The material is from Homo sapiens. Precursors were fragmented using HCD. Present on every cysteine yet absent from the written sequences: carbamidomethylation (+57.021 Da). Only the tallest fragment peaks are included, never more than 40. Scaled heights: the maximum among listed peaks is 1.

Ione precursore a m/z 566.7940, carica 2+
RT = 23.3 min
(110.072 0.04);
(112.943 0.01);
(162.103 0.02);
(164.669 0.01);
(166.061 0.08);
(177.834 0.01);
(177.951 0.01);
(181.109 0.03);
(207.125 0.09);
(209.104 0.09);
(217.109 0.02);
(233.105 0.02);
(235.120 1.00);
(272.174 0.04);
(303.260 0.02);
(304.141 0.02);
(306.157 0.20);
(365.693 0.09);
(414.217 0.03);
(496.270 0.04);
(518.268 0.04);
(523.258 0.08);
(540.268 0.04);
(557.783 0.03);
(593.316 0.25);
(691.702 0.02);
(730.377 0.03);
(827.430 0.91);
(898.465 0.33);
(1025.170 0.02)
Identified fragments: 235.120 is b2, 827.430 is y7, 898.465 is y8, 593.316 is y5, 306.157 is b3, 207.125 is a2, 209.104 is int HA, 365.693 is y6^2, 272.174 is y2, 540.268 is b5, 518.268 is y9^2, 110.072 is imm H, 496.270 is y4, 414.217 is y7^2, 730.377 is y6, 557.783 is p-H2O^2, 181.109 is int HA-CO, 217.109 is b2-H2O
Peptide: PHAPHPSHPR - firm
Modified residues: none
Molecular formula: C50H73N19O12
Monoisotopic mass: 1131.5686 Da
Error: +4.3 ppm
Bonds covered: 7 of 9
Organism: Homo sapiens
Measured neutral mass: 1131.573 Da